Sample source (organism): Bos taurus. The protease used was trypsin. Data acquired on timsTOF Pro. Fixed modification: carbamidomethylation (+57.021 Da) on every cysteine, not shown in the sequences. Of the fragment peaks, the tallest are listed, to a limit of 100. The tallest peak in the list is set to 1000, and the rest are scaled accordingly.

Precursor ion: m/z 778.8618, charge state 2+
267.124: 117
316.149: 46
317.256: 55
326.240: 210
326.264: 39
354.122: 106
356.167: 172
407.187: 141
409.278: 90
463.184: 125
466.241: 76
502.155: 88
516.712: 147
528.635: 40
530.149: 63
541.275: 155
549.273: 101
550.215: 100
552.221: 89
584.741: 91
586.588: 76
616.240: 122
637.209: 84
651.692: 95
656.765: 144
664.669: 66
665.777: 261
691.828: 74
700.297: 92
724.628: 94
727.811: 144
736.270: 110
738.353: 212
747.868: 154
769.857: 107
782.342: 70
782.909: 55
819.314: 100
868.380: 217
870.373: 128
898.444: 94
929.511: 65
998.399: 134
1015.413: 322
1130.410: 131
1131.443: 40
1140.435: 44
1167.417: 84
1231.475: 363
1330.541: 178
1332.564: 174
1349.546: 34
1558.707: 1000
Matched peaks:
  1231.475 y10
  1015.413 y8
  665.777 y11^2+
  868.380 y7
  326.240 b3
  1330.541 y11
  656.765 y11-H2O^2+
  998.399 y8-NH3
  1130.410 y9
  463.184 int(VTDM[+15.9949])
  616.240 y10^2+
  769.857 precursor-H2O^2+
  898.444 b9-CH4SO
  409.278 b4-H2O
  466.241 y3
  316.149 int(VTD)
Candidates:
- LLVTDM[+15.9949]SDAEQYR, fairly confident
Modifications: oxidation on M6; Bonds covered: 6 of 12; Taxon: Bos taurus; Residues whose order the peaks leave open: S7-E10, Q11-R13